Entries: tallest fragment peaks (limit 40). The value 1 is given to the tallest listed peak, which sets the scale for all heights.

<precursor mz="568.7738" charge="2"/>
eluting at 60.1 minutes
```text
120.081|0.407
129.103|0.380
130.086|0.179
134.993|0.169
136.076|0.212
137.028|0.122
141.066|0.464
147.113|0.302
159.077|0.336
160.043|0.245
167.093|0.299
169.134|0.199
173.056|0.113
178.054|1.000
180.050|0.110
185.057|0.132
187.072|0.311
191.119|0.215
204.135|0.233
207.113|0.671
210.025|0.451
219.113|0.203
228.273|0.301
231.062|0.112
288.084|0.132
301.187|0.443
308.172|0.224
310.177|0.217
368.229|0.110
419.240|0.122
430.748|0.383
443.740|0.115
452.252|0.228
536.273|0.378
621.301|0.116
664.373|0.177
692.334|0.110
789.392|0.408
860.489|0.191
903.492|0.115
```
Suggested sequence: FAEPASDFPR
Posterior probability: 90%
Modifications: none
Calculated mass: 1135.5298 Da
Precursor mass error: +2.8 ppm
Matched intensity: 15%
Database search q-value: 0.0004
Observed mass: 1135.533 Da
Stretches of unproven order: F1-A2, S6-D7, F8-R10
Ion assignments: 419.240 y3; 621.301 y5; 692.334 y6; 789.392 y7; 219.113 b2; 191.119 a2; 120.081 immonium F

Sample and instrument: Taxonomy: Temnothorax nylanderi. Proteins were digested with trypsin. MS instrument: Q Exactive HF | fragmentation: HCD.